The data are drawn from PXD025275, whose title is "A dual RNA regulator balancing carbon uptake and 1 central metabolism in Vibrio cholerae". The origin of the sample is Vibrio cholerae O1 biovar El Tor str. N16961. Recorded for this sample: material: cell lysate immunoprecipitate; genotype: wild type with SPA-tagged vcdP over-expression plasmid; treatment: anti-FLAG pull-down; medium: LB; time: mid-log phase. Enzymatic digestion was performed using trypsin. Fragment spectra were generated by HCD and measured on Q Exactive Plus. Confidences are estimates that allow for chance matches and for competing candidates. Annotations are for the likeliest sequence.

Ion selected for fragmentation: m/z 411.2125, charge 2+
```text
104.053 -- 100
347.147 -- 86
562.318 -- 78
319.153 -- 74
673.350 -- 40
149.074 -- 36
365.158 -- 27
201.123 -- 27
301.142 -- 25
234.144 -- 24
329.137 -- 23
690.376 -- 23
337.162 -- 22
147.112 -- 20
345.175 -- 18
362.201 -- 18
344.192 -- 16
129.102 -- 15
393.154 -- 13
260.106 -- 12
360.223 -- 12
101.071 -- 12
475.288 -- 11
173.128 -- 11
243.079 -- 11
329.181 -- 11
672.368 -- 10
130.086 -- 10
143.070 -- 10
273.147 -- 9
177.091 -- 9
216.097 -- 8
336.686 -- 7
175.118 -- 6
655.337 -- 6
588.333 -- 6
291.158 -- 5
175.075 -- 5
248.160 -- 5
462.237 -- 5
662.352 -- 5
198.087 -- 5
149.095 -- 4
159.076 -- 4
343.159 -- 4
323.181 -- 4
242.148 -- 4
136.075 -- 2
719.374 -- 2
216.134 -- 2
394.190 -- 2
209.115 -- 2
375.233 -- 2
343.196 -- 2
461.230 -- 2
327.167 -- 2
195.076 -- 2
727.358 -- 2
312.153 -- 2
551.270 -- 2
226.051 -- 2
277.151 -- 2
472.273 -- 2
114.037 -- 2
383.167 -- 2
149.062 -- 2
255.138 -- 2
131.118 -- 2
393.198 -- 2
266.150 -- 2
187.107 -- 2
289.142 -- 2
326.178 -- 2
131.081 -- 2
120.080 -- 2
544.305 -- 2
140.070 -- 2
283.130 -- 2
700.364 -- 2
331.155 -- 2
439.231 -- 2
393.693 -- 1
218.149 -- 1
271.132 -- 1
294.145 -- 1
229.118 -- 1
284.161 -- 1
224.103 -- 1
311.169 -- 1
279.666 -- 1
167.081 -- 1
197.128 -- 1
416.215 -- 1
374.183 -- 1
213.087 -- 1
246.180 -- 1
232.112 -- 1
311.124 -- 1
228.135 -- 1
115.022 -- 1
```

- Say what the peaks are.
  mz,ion
101.071,Imm-Q
104.053,Imm-M
129.102,y1-18
130.086,y1-17
147.112,y1
173.128,internal SI-28
198.087,internal QS-18
201.123,internal SI
216.097,internal QS
216.134,y2-18
232.112,a2
234.144,y2
242.148,internal IQ
243.079,b2-17
260.106,b2
273.147,y5-17^2
311.169,internal QSI-18
329.181,internal QSI
336.686,y6-18^2
344.192,y3-18
345.175,y3-17
362.201,y3
416.215,internal SIQS
475.288,y4
544.305,y5-18
562.318,y5
672.368,y6-18
673.350,y6-17
690.376,y6

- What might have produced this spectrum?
  MQSIQSK 0.99

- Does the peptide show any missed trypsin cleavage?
  Zero missed sites.